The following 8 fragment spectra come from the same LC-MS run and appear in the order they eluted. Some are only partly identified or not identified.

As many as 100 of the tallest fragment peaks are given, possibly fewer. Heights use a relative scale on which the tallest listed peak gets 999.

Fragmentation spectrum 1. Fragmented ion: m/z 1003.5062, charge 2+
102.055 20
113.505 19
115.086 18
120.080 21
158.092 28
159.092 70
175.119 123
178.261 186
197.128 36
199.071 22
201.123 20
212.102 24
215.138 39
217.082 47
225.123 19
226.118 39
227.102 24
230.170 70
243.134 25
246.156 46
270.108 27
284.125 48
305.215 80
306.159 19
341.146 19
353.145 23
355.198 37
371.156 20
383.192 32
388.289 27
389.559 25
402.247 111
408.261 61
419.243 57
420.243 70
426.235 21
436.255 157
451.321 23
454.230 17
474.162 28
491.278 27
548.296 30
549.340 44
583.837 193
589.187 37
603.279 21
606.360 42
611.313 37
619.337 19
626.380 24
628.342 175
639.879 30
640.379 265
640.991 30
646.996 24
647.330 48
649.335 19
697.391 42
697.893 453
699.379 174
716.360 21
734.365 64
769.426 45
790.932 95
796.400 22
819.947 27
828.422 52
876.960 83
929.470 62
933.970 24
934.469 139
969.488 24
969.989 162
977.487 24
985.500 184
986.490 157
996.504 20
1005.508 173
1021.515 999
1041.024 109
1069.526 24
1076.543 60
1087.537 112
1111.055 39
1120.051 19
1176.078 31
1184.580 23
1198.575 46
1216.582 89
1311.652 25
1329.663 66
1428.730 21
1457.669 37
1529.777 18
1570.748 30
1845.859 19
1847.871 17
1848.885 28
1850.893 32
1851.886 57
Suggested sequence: (+304.21)-MLGYTDPQFTELMR [99%]
Elemental formula: C83[13C]7H141N19[15N]2O26S2; Residues whose order the peaks leave open: T5-D6, P7-Q8, T10-E11
Fragment matches: 175.12 -> y1 +R, 306.16 -> y2 +M, 419.24 -> y3 +L, 649.34 -> y5 +TE, 796.40 -> y6 +F, 1021.52 -> y8 +PQ, 1457.67 -> y12, 1570.75 -> y13 +L, 436.26 -> b1 +(+304.21)-M, 549.34 -> b2 +L, 606.36 -> b3 +G, 769.43 -> b4 +Y, 985.50 -> b6 +TD, 158.09 -> y1-NH3, 408.26 -> a1, 341.15 -> int. DPQ, 603.28 -> int. PQFTE, 716.36 -> int. PQFTEL, 102.06 -> immonium E, 120.08 -> immonium F, 305.22 -> whole tag

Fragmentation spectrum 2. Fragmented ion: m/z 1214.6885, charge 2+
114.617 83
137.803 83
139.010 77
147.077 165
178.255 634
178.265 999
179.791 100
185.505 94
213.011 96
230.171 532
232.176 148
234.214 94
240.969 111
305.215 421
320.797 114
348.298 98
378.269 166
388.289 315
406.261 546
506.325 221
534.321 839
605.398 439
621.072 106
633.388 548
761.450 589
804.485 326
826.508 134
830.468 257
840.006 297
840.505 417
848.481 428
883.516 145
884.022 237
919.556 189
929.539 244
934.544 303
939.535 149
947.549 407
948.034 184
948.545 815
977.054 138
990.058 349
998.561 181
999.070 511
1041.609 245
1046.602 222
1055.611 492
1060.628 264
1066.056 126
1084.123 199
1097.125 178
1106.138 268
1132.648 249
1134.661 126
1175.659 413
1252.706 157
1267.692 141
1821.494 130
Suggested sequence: (+304.21)-TQVQSVIDK(+304.21)ASETLTAQ at M+1 [99%]
Elemental formula: C92[13C]14H181N23[15N]4O36; Residues whose order the peaks leave open: L14-A16
Fragment matches: 147.08 -> y1 +Q, 1252.71 -> y9, 406.26 -> b1 +(+304.21)-T, 534.32 -> b2 +Q, 633.39 -> b3 +V, 761.45 -> b4 +Q, 848.48 -> b5 +S, 947.55 -> b6 +V, 1060.63 -> b7 +I, 1175.66 -> b8 +D, 804.49 -> b9++ +K(+304.21), 840.01 -> b10++ +A, 883.52 -> b11++ +S, 948.03 -> b12++ +E, 998.56 -> b13++ +T, 830.47 -> b5-H2O, 929.54 -> b6-H2O, 939.54 -> b12-NH3++, 990.06 -> b13-NH3++, 1046.60 -> b14-NH3++, 1097.13 -> b15-NH3++, 1132.65 -> b16-NH3++, 378.27 -> a1, 506.33 -> a2, 605.40 -> a3, 919.56 -> a6, 305.22 -> whole tag, 840.51 -> b10++ 13C, 884.02 -> b11++ 13C, 948.55 -> b6 13C, 999.07 -> b13++ 13C

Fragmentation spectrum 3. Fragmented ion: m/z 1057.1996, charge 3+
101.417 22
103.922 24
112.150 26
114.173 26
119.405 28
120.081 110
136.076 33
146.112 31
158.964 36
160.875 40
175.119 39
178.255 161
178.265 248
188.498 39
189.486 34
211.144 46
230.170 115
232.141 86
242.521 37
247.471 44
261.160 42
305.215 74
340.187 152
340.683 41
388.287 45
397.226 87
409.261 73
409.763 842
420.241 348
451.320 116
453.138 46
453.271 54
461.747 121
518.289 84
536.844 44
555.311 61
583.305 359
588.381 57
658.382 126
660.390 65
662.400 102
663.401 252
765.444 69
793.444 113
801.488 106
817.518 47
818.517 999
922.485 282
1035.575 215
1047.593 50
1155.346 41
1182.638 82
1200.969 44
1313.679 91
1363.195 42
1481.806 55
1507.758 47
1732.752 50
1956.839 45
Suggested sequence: (+304.21)-DYPLELFMSQC(+57.02)YGNVNDPGK(+304.21)GR at M+1 [98%]
Elemental formula: C127[13C]14H216N32[15N]4O42S2; Residues whose order the peaks leave open: P3-L4, S9-V15, N16-D17, P18-K20
Fragment matches: 175.12 -> y1 +R, 232.14 -> y2 +G, 818.52 -> y5 +PGK(+304.21), 409.76 -> y5++, 1047.59 -> y7 +ND, 420.24 -> b1 +(+304.21)-D, 583.31 -> b2 +Y, 793.44 -> b4 +PL, 922.49 -> b5 +E, 1035.58 -> b6 +L, 1182.64 -> b7 +F, 1313.68 -> b8 +M, 801.49 -> y5-NH3, 555.31 -> a2, 765.44 -> a4, 211.14 -> int. PL, 261.16 -> int. LF, 340.19 -> int. PLE, 453.27 -> int. PLEL, 120.08 -> immonium F, 136.08 -> immonium Y, 305.22 -> whole tag

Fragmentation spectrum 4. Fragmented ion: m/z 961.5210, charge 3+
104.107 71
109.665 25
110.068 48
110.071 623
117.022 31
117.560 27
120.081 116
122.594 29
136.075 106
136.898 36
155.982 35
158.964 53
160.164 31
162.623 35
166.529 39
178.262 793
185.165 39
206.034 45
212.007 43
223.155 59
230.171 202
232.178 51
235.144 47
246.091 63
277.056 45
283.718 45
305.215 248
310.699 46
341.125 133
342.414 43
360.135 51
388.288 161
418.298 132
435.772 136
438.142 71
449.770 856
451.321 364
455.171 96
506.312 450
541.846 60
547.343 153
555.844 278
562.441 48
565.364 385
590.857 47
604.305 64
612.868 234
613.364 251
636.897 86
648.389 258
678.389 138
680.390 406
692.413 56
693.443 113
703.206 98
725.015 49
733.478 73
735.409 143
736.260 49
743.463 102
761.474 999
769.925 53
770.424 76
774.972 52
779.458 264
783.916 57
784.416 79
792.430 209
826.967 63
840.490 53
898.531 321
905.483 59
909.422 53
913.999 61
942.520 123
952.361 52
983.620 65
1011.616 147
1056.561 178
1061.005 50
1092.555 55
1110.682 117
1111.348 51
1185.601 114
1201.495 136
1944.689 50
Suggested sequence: (+304.21)-LETLHLVNMNNIENYVDNK(+304.21) at M+1 [99%]
Elemental formula: C114[13C]14H207N29[15N]4O39S; Residues whose order the peaks leave open: none
Fragment matches: 451.32 -> y1 +K(+304.21), 565.36 -> y2 +N, 680.39 -> y3 +D, 779.46 -> y4 +V, 942.52 -> y5 +Y, 1056.56 -> y6 +N, 1185.60 -> y7 +E, 418.30 -> b1 +(+304.21)-L, 547.34 -> b2 +E, 648.39 -> b3 +T, 761.47 -> b4 +L, 898.53 -> b5 +H, 449.77 -> b5++, 1011.62 -> b6 +L, 506.31 -> b6++, 1110.68 -> b7 +V, 555.84 -> b7++, 612.87 -> b8++ +N, 678.39 -> b9++ +M, 735.41 -> b10++ +N, 792.43 -> b11++ +N, 743.46 -> b4-H2O, 783.92 -> b11-NH3++, 733.48 -> a4, 983.62 -> a6, 246.09 -> int. NM, 360.14 -> int. NMN, 110.07 -> immonium H, 136.08 -> immonium Y, 305.22 -> whole tag, 613.36 -> b8++ 13C, 784.42 -> b11-NH3++ 13C

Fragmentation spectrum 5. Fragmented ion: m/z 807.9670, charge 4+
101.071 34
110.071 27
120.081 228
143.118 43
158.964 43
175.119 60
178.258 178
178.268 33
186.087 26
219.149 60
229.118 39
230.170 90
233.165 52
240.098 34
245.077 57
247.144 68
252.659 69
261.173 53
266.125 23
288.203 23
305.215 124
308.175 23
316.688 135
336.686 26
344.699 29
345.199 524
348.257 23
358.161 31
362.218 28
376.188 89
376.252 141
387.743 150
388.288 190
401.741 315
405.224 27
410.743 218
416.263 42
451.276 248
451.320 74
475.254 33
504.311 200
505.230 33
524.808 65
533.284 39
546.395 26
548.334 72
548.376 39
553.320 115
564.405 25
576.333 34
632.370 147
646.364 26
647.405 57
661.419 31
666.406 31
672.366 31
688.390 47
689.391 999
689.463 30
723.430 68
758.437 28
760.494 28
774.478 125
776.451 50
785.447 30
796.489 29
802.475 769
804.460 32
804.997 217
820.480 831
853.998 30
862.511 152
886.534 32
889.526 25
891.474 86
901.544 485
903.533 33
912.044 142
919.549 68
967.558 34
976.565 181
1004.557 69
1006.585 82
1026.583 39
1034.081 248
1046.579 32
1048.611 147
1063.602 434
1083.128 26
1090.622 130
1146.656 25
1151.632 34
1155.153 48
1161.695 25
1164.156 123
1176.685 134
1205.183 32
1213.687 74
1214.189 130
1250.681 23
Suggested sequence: (+304.21)-AQQGIVFLDEVDK(+304.21)IGSVPGIHQLR at M+1 [99%]
Elemental formula: C133[13C]14H241N35[15N]4O41; Residues whose order the peaks leave open: none
Fragment matches: 175.12 -> y1 +R, 288.20 -> y2 +L, 416.26 -> y3 +Q, 553.32 -> y4 +H, 666.41 -> y5 +I, 723.43 -> y6 +G, 362.22 -> y6++, 820.48 -> y7 +P, 410.74 -> y7++, 919.55 -> y8 +V, 1006.59 -> y9 +S, 1063.60 -> y10 +G, 1176.69 -> y11 +I, 805.00 -> y12++ +K(+304.21), 862.51 -> y13++ +D, 912.04 -> y14++ +V, 976.57 -> y15++ +E, 1034.08 -> y16++ +D, 1090.62 -> y17++ +L, 1164.16 -> y18++ +F, 1213.69 -> y19++ +V, 376.25 -> b1 +(+304.21)-A, 504.31 -> b2 +Q, 632.37 -> b3 +Q, 689.39 -> b4 +G, 802.48 -> b5 +I, 901.54 -> b6 +V, 1048.61 -> b7 +F, 1161.70 -> b8 +L, 1026.58 -> b13++, 1083.13 -> b14++ +I, 1155.15 -> b16++ +GS, 1046.58 -> y10-NH3, 796.49 -> y12-NH3++, 854.00 -> y13-NH3++, 903.53 -> y14-NH3++, 967.56 -> y15-H2O++, 1205.18 -> y19-NH3++, 672.37 -> b4-NH3, 785.45 -> b5-NH3, 348.26 -> a1, 774.48 -> a5, 186.09 -> int. QG, 219.15 -> int. VF-CO, 229.12 -> int. LD, 245.08 -> int. DE, 247.14 -> int. VF, 266.13 -> int. HQ, 358.16 -> int. LDE, 376.19 -> int. FLD, 405.22 -> int. PGIH, 475.25 -> int. VFLD, 505.23 -> int. FLDE, 533.28 -> int. PGIHQ, 546.40 -> int. K(+304.21)I, 548.33 -> int. DK(+304.21), 646.36 -> int. PGIHQL, 647.41 -> int. VDK(+304.21), 661.42 -> int. DK(+304.21)I, 760.49 -> int. VDK(+304.21)I, 776.45 -> int. EVDK(+304.21), 101.07 -> immonium Q, 110.07 -> immonium H, 120.08 -> immonium F, 305.22 -> whole tag, 1214.19 -> y19++ 13C

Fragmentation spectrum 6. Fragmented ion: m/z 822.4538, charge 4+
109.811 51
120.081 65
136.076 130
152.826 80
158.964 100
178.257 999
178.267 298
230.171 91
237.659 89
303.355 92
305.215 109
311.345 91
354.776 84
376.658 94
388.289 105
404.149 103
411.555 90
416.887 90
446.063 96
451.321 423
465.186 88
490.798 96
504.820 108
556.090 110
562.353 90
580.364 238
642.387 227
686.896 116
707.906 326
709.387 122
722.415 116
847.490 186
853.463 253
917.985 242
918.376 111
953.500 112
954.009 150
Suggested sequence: (+304.21)-K(+304.21)AEAFQMYQEAAQLDM(+15.99)LLEK(+304.21) at M+1 [90%]
Elemental formula: C128[13C]21H240N28[15N]6O43S2; Residues whose order the peaks leave open: K1-A4, F5-Q6, Y8-Q9, A12-L18
Fragment matches: 451.32 -> y1 +K(+304.21), 580.36 -> y2 +E, 504.82 -> b4++, 642.39 -> b6++ +FQ, 707.91 -> b7++ +M, 853.46 -> b9++ +YQ, 917.99 -> b10++ +E, 953.50 -> b11++ +A, 562.35 -> y2-H2O, 120.08 -> immonium F, 136.08 -> immonium Y, 305.22 -> whole tag, 954.01 -> b11++ 13C

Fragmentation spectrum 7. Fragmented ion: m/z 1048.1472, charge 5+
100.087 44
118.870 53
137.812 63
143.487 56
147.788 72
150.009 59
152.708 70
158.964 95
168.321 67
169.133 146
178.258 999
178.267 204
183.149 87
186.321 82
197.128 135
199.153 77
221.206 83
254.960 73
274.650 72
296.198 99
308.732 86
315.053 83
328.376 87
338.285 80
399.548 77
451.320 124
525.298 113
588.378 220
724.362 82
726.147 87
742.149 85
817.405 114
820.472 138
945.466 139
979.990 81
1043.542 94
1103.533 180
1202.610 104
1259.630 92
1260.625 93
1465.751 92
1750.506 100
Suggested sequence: (+304.21)-GYYEQTGVGPLPVVLFN(+0.98)GMPFEK(+304.21)EQLDPDELETITMHK(+304.21) at M+1 [55%]; alternatively something else [45%]
Fragment matches: 451.32 -> y1 +K(+304.21), 588.38 -> y2 +H, 820.47 -> y4 +TM, 525.30 -> b2 +(+304.21)-GY, 817.41 -> b4 +YE, 945.47 -> b5 +Q, 1103.53 -> b7 +TG, 1202.61 -> b8 +V, 1259.63 -> b9 +G, 296.20 -> int. PVV, 1260.63 -> b9 13C

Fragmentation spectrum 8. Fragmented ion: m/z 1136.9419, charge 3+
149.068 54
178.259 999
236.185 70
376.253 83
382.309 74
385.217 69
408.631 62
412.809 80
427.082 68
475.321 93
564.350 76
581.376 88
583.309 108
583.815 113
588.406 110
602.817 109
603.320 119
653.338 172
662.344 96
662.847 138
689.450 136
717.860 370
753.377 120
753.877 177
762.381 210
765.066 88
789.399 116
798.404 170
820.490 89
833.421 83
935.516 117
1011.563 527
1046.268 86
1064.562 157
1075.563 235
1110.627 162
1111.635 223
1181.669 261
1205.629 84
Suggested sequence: (+304.21)-AVLTMDETGTEAAAATVLLAVPYSM(+15.99)PPIVR at M+1 [85%]; alternatively (+304.21)-AVLTMDETGTEAAAATVLLAVP(+15.99)YSMPPIVR at M+1 [5%]
Localization is not certain.
Elemental formula: C145[13C]7H252N34[15N]2O47S2; Residues whose order the peaks leave open: T8-V21, P22-M25, P26-R30
Fragment matches, taking the likeliest candidate: 581.38 -> y5, 1075.56 -> y9, 376.25 -> b1 +(+304.21)-A, 475.32 -> b2 +V, 588.41 -> b3 +L, 689.45 -> b4 +T, 820.49 -> b5 +M, 935.52 -> b6 +D, 1064.56 -> b7 +E, 564.35 -> y5-NH3, 1011.56 -> y9-CH4SO, 1110.63 -> y10-CH4SO, 1181.67 -> y11-CH4SO, 1111.64 -> y10-CH4SO 13C

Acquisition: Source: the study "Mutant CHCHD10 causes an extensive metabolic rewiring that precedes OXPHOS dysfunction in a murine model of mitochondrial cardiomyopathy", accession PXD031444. The sample was taken from Mus musculus. Peptides were generated by digestion with trypsin. For these measurements the instrument was Orbitrap Fusion Lumos and fragmentation was done by HCD.